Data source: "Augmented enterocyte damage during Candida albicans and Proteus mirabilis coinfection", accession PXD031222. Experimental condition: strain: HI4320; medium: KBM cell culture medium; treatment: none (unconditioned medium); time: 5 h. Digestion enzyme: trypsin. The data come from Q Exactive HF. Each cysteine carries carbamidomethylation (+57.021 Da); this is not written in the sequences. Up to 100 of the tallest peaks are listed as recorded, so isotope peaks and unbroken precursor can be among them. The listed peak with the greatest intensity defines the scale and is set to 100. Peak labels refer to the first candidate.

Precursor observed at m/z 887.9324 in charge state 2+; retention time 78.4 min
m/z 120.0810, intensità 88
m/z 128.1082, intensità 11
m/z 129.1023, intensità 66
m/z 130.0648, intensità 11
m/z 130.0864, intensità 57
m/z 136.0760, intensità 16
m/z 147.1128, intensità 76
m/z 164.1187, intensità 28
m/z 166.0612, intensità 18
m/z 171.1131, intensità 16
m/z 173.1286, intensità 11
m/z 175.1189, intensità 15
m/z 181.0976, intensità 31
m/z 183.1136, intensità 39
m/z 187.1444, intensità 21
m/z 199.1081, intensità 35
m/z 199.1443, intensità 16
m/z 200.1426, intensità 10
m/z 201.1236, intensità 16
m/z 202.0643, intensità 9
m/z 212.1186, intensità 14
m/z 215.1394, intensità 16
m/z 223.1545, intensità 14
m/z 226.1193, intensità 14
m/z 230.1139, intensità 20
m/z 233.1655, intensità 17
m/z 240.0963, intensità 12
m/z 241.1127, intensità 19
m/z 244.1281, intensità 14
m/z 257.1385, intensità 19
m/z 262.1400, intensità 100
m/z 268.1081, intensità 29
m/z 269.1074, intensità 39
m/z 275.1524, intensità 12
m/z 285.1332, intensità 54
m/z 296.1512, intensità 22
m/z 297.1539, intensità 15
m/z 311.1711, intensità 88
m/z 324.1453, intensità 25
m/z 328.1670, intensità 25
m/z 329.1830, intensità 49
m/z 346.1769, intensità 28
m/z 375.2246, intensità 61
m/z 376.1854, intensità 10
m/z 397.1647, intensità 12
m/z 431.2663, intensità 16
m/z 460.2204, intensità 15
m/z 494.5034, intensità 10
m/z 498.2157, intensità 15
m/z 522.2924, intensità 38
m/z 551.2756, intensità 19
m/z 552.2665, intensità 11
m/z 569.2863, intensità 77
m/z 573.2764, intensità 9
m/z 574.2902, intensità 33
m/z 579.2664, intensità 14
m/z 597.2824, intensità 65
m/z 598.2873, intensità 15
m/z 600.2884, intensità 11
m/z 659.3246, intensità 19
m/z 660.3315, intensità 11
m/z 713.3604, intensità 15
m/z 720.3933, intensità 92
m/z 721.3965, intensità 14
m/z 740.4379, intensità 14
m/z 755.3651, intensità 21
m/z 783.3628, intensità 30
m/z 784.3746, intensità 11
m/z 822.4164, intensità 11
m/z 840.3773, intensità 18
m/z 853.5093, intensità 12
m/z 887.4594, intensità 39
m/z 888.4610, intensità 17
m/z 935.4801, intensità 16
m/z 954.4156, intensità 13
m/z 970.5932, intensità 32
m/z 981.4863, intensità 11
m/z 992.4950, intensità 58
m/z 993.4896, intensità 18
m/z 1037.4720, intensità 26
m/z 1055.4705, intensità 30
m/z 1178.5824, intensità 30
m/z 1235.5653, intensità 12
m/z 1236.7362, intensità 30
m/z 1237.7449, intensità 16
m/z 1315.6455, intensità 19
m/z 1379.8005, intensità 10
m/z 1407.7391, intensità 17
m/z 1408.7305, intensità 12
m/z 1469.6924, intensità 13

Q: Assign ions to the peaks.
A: 147.1128 y1, 262.1400 y2, 375.2246 y3, 522.2924 y4, 720.3933 y6, 935.4801 y9, 992.4950 y10, 1178.5824 y11, 1315.6455 y12, 201.1236 b2, 329.1830 b3, 460.2204 b4, 597.2824 b5, 783.3628 b6, 840.3773 b7, 954.4156 b9, 1055.4705 b10, 129.1023 y1-H2O, 130.0864 y1-NH3, 244.1281 y2-H2O, 183.1136 b2-H2O, 311.1711 b3-H2O, 579.2664 b5-H2O, 1037.4720 b10-H2O, 1235.5653 b12-H2O, 173.1286 a2, 569.2863 a5, 755.3651 a6, 171.1131 int(TP-CO), 181.0976 int(TP-H2O), 199.1081 int(TP), 230.1139 int(TQ), 241.1127 int(MH-CO), 269.1074 int(MH), 296.1512 int(HW-CO), 324.1453 int(HW), 328.1670 int(PTF-H2O), 346.1769 int(PTF), 376.1854 int(FLD), 397.1647 int(QMH), 498.2157 int(TQMH), 574.2902 int(PTFLD), 120.0810 immonium F, 598.2873 b5 M+1, 721.3965 y6 M+1, 993.4896 y10 M+1

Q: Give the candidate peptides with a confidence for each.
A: VTQMHWGGGTPTFLDK (0.99)

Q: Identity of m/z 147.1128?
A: Assignment for m/z 147.1128: y1, i.e. the last residue (K), charge 1+.

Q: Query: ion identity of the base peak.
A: m/z 262.1400 corresponds to y2, i.e. the last 2 residues (DK), charge 1+.

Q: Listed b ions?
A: b2, b3, b4, b5, b6, b7, b9 and b10.